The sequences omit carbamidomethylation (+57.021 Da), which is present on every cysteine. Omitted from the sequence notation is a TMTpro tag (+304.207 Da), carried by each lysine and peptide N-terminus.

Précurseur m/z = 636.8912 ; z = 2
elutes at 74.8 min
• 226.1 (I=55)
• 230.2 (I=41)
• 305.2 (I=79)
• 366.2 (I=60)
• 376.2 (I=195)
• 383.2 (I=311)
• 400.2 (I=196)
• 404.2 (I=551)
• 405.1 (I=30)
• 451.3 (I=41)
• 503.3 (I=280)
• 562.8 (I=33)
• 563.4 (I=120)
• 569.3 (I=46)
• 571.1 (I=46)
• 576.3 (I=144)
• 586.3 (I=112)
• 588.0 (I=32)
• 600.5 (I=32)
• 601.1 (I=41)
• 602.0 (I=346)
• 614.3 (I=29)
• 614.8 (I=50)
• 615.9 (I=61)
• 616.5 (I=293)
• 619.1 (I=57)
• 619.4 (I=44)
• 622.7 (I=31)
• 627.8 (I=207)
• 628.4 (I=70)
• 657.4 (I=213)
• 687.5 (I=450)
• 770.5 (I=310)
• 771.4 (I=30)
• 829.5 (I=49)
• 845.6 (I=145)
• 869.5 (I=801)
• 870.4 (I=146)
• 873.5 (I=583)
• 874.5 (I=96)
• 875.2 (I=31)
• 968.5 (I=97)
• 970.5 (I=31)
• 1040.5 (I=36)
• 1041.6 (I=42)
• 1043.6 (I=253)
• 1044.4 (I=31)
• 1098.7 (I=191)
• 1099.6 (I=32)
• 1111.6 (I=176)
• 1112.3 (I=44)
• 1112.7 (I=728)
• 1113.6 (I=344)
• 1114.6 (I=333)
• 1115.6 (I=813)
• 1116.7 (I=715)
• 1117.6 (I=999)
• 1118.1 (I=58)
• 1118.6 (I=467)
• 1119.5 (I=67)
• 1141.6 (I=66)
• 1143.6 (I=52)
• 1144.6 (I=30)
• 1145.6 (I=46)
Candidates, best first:
* VVIAWPQR, 0.99
PTMs: only the fixed ones
Chemical formula: C54[13C]7H98N14[15N]2O13
Monoisotopic mass: 1271.7675 Da
Precursor mass error: +0.3 ppm
Matched intensity: 43%
Bonds covered: 7 of 7
Protein match: Uncharacterized protein (KY5_6465, A0A291QJ52)
Position in protein: 65-72
Observed mass: 1271.768 Da
Stretches of unproven order: none
Assignments:
• 226.1 (I=55) unassigned
• 230.2 (I=41) unassigned
• 305.2 (I=79) unassigned
• 366.2 (I=60) unassigned
• 376.2 (I=195) a1
• 383.2 (I=311) y3-NH3
• 400.2 (I=196) y3
• 404.2 (I=551) b1
• 405.1 (I=30) b1 isotope
• 451.3 (I=41) unassigned
• 503.3 (I=280) b2
• 562.8 (I=33) unassigned
• 563.4 (I=120) unassigned
• 569.3 (I=46) y4-NH3
• 571.1 (I=46) unassigned
• 576.3 (I=144) unassigned
• 586.3 (I=112) y4
• 588.0 (I=32) unassigned
• 600.5 (I=32) unassigned
• 601.1 (I=41) unassigned
• 602.0 (I=346) unassigned
• 614.3 (I=29) unassigned
• 614.8 (I=50) unassigned
• 615.9 (I=61) unassigned
• 616.5 (I=293) b3
• 619.1 (I=57) unassigned
• 619.4 (I=44) unassigned
• 622.7 (I=31) unassigned
• 627.8 (I=207) p-H2O++
• 628.4 (I=70) unassigned
• 657.4 (I=213) y5
• 687.5 (I=450) b4
• 770.5 (I=310) y6
• 771.4 (I=30) y6 isotope
• 829.5 (I=49) unassigned
• 845.6 (I=145) a5
• 869.5 (I=801) y7
• 870.4 (I=146) y7 isotope
• 873.5 (I=583) b5
• 874.5 (I=96) b5 isotope
• 875.2 (I=31) unassigned
• 968.5 (I=97) unassigned
• 970.5 (I=31) b6
• 1040.5 (I=36) unassigned
• 1041.6 (I=42) unassigned
• 1043.6 (I=253) unassigned
• 1044.4 (I=31) unassigned
• 1098.7 (I=191) b7
• 1099.6 (I=32) b7 isotope
• 1111.6 (I=176) unassigned
• 1112.3 (I=44) unassigned
• 1112.7 (I=728) unassigned
• 1113.6 (I=344) unassigned
• 1114.6 (I=333) unassigned
• 1115.6 (I=813) unassigned
• 1116.7 (I=715) unassigned
• 1117.6 (I=999) unassigned
• 1118.1 (I=58) unassigned
• 1118.6 (I=467) unassigned
• 1119.5 (I=67) unassigned
• 1141.6 (I=66) unassigned
• 1143.6 (I=52) unassigned
• 1144.6 (I=30) unassigned
• 1145.6 (I=46) unassigned

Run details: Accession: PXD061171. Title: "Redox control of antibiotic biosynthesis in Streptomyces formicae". Species: Streptomyces formicae. Conditions of this sample: material: whole-cell biomass; medium: SFM agar; time: 5 days growth. The protein sample was treated with trypsin for digestion. Instrument and fragmentation method: Orbitrap Eclipse, CID. The fragment scans are low resolution (about ±0.5 m/z).